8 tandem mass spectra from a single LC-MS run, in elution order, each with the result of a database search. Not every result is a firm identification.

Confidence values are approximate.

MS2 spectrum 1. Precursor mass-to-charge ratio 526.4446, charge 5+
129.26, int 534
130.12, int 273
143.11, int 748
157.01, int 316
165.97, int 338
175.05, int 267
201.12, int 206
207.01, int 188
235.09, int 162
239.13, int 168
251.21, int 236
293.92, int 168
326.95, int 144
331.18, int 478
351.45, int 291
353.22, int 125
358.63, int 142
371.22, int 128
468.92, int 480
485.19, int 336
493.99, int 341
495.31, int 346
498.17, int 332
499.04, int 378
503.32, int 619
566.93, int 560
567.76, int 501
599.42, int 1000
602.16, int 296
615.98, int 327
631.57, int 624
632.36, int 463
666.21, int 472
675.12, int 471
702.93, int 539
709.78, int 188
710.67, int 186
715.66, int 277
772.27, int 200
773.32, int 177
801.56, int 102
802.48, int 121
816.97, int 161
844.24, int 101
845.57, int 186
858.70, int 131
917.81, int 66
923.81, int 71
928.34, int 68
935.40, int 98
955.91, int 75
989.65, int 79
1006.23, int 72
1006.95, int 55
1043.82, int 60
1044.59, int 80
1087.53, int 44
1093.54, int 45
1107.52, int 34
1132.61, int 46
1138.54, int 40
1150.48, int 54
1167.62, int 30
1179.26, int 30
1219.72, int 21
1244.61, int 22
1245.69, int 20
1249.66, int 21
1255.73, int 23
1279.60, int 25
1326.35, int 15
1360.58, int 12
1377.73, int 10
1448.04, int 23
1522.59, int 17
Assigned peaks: no assignments
Shortlist: not identified

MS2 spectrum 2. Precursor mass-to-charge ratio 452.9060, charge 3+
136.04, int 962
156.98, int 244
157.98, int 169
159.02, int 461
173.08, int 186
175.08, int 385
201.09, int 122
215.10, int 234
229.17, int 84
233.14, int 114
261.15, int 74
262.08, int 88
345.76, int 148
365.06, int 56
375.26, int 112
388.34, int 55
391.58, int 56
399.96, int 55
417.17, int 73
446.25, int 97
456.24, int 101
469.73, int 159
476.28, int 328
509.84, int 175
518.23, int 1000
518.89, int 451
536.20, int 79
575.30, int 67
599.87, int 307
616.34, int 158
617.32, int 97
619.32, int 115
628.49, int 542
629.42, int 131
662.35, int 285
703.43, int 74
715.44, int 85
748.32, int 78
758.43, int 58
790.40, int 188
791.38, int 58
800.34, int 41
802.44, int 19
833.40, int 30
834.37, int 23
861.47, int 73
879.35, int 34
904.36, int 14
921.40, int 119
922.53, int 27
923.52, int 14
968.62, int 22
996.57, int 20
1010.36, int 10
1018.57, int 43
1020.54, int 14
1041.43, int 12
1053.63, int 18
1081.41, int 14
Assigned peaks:
y1: 175.08
y4: 456.24
y5: 619.32
y6(2+): 388.34
y7(2+): 469.73
y8(2+): 518.23
y9(2+): 599.87
y10(2+): 628.49
b2: 159.02
y1-18: 156.98
y6-17: 758.43
y7-17: 921.40
y8-17: 1018.57
imm. Y: 136.04
y7-17 isotope: 922.53
Shortlist: {"TGYPYRYPALR": 0.99}

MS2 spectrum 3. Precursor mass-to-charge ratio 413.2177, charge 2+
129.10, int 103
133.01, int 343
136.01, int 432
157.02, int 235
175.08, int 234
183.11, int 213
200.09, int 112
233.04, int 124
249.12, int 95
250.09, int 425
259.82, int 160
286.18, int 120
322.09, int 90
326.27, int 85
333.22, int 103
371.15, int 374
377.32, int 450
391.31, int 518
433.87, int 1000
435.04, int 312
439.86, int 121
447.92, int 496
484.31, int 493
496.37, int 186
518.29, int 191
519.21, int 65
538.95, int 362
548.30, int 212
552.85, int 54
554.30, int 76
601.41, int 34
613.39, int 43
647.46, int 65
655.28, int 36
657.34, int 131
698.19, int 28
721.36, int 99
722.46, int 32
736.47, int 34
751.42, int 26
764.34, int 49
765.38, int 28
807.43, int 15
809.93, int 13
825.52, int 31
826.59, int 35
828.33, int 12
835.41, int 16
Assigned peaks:
y1: 175.08
y3: 391.31
y4: 554.30
y5: 655.28
b5: 548.30
y1-18: 157.02
imm. Y: 136.01
Shortlist: {"VATYLCR": 0.65}

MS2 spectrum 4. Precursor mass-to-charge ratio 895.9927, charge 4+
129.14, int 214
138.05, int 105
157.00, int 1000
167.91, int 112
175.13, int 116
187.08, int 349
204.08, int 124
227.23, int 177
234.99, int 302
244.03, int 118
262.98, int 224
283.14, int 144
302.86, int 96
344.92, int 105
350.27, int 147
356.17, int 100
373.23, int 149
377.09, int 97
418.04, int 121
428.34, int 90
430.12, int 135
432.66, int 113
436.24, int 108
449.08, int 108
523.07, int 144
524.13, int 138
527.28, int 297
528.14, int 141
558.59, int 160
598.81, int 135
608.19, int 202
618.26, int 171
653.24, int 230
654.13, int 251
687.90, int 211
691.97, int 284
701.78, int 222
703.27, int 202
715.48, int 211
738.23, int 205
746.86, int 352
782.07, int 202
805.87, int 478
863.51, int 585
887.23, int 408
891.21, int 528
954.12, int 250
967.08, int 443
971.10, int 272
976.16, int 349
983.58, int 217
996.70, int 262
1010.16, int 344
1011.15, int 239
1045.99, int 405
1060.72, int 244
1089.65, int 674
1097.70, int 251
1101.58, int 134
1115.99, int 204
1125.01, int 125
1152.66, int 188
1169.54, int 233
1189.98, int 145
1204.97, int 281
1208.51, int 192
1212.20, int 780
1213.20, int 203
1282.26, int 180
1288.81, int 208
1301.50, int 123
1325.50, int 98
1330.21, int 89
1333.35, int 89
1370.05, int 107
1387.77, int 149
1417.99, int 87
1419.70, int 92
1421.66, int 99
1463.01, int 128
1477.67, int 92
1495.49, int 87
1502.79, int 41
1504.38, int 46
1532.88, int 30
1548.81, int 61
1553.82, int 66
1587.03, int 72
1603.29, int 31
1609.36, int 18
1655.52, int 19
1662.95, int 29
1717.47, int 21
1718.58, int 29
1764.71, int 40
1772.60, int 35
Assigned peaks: no assignments
Shortlist: no confident match

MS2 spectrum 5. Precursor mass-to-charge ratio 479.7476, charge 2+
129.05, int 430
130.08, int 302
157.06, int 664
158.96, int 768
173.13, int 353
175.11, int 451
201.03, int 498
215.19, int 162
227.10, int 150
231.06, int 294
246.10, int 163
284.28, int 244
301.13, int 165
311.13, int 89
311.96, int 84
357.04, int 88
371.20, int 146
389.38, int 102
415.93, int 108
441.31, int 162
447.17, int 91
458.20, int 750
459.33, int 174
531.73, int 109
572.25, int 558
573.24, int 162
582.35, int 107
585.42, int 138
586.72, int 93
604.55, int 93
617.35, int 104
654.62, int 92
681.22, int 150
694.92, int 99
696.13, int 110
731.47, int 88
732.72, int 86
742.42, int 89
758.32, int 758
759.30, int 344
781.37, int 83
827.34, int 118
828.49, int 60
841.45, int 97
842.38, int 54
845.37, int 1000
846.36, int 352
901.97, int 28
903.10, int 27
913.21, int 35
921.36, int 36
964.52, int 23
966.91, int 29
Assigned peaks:
y1: 175.11
y3: 458.20
y4: 572.25
y5: 758.32
y6: 845.37
b2: 201.03
y1-18: 157.06
y6-18: 827.34
a2: 173.13
imm. W: 158.96
y3 isotope: 459.33
y4 isotope: 573.24
y5 isotope: 759.30
y6-18 isotope: 828.49
y6 isotope: 846.36
Shortlist: {"ISWNPWR": 0.90}

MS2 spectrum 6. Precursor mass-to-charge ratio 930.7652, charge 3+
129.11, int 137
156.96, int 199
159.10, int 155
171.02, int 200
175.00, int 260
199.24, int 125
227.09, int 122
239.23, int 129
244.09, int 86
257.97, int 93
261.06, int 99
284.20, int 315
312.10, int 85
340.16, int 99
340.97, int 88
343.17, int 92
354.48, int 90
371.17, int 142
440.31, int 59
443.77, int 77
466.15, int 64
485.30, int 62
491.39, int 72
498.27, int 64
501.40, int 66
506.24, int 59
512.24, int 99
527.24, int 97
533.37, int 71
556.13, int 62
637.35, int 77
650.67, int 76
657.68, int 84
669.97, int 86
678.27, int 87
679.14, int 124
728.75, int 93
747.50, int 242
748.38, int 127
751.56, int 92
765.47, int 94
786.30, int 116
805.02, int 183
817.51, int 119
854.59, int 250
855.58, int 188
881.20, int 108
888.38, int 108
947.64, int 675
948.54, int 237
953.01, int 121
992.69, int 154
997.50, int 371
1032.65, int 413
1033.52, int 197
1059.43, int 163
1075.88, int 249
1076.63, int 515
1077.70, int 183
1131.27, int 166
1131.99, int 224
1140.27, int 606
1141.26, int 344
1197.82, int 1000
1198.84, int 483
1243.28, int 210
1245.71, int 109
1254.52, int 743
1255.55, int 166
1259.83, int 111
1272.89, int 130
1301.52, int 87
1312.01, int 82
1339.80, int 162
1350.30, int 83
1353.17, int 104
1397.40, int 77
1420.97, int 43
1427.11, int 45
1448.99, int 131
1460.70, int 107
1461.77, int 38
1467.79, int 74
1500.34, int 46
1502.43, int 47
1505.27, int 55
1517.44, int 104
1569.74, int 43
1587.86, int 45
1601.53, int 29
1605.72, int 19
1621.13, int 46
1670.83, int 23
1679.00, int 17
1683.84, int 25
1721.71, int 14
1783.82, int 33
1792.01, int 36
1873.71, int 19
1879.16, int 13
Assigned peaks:
y1: 175.00
y5: 678.27
y11(2+): 747.50
y12(2+): 805.02
y13(2+): 854.59
y14(2+): 947.64
y16(2+): 1032.65
y17(2+): 1075.88
y18(2+): 1140.27
y19(2+): 1197.82
y20(2+): 1254.52
b2: 171.02
b3: 284.20
b4(2+): 199.24
b5: 512.24
y1-18: 156.96
y21-18(2+): 1301.52
imm. W: 159.10
Shortlist: {"IGILDQSAVWVDEMNYYDMRTDR": 0.99}

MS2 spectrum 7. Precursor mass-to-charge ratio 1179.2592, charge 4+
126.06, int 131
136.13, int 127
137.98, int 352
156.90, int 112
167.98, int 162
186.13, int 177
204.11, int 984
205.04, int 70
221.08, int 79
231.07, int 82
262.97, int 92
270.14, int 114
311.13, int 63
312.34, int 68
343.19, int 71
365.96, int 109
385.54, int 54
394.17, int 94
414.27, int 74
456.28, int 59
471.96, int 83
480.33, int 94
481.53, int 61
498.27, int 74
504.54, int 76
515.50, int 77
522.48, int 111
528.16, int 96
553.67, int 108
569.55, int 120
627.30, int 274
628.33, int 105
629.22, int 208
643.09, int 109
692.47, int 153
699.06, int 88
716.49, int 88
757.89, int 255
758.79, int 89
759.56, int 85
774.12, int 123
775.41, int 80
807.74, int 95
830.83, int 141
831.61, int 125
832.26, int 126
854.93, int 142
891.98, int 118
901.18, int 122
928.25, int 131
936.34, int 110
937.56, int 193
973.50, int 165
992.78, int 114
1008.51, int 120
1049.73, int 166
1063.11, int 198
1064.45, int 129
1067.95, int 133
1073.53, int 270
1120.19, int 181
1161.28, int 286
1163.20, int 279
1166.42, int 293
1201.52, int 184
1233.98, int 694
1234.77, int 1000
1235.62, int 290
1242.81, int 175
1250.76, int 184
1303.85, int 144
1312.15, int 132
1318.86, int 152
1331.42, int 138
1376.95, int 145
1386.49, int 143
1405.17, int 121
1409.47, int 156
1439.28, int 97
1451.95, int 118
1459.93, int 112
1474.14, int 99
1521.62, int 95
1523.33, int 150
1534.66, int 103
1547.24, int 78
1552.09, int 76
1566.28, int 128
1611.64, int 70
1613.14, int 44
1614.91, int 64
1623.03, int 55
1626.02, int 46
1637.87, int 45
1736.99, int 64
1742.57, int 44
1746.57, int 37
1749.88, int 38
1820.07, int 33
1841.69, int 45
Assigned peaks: no assignments
Shortlist: no confident match

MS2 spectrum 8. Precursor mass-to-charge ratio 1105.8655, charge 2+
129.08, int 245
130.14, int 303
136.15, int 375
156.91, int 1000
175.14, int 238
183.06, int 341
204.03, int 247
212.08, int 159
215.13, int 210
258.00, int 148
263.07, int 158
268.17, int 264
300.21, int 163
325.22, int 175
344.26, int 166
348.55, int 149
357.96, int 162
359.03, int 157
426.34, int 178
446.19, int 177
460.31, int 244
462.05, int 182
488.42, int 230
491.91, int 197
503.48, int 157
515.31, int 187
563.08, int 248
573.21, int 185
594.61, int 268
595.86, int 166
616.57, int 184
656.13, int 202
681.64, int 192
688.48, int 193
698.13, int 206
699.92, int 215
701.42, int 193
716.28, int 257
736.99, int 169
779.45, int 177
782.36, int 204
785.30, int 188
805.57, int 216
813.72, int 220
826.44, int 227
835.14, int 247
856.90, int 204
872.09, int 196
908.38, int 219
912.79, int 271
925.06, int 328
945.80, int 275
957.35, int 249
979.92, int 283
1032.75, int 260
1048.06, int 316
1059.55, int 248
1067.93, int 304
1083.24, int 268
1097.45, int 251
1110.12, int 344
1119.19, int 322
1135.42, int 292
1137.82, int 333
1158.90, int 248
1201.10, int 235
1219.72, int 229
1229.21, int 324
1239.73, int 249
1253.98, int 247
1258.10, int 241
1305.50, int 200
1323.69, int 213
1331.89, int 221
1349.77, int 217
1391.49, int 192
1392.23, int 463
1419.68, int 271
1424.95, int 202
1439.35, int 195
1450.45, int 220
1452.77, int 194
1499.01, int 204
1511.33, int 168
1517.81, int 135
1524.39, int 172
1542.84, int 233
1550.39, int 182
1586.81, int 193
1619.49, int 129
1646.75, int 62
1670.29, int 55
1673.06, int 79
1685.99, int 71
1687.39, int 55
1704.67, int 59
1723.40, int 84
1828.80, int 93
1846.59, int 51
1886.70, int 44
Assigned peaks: no assignments
Shortlist: not identified

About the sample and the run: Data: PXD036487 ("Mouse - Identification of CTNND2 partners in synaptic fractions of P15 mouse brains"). Species sampled: Mus musculus. Digestion of the proteins employed trypsin. Data were collected with HCD fragmentation on Orbitrap Fusion. MS2 resolution: low (0.5 m/z tolerance).